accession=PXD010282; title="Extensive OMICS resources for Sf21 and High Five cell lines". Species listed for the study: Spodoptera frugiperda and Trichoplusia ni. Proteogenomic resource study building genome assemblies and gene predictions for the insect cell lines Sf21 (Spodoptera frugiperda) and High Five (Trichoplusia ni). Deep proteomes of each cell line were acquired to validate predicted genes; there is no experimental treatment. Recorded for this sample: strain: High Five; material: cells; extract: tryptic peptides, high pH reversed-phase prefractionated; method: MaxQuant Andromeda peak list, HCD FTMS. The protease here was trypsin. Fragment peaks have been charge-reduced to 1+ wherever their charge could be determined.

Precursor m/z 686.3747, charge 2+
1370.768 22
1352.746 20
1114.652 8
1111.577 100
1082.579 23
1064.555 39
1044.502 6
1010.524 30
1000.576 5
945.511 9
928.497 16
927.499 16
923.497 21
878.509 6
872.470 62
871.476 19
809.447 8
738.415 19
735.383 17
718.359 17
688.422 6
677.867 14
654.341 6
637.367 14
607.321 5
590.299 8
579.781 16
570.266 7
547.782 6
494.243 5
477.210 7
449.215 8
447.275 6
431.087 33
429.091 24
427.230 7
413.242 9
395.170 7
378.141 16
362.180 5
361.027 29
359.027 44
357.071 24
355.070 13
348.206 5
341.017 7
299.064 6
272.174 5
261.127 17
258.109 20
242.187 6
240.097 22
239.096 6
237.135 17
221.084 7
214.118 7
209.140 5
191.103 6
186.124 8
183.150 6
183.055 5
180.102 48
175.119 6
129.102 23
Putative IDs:
- QEHVLQPLHVTA: high
Modified residues: none
Elemental formula: C61H98N18O18
Precursor error: +3.1 ppm
Explained intensity: 29%
Backbone bonds with an ion: 8 of 11
Observed mass: 1370.735 Da
Termini: one end was not made by the enzyme
Fragment ions: 1064.56 = b9-H2O, 1082.58 = b9, 240.10 = b2-H2O, 258.11 = b2, 718.36 = b6-NH3, 735.38 = b6, 928.50 = b8-NH3, 378.14 = b3-NH3, 927.50 = b8-H2O, 637.37 = y6, 677.87 = precursor-NH3(2+), 945.51 = b8, 1114.65 = y10, 590.30 = b5-NH3, 395.17 = b3, 427.23 = y4, 477.21 = b4-NH3, 878.51 = y8, 447.28 = int. PLHV, 191.10 = y2, 348.21 = int. PLH, 607.32 = b5, 494.24 = b4